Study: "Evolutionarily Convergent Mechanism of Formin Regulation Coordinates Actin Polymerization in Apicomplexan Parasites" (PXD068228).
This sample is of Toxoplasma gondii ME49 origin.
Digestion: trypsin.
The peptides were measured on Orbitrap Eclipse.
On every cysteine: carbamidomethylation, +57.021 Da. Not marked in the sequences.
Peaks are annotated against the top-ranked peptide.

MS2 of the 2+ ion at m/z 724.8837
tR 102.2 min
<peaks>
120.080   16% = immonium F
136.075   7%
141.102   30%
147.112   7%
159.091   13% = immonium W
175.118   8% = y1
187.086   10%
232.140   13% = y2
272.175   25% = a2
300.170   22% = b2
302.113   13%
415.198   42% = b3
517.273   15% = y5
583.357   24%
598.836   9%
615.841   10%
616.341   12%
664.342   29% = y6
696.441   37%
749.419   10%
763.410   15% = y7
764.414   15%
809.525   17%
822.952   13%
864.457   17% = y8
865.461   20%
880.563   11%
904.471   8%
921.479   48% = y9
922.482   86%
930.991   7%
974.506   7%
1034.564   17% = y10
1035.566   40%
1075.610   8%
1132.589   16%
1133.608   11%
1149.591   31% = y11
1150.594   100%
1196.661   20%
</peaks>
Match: LWDLGTVFGVEGR [high]
Mods: none | Calculated monoisotopic mass: 1447.7460 Da | Precursor mass error: +4.7 ppm | Intensity explained: 36% | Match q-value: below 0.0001 | Protein: Myosin head (Motor domain) domain-containing protein (TGME49_291020, S8F3J9) | Measured neutral mass: 1447.753 Da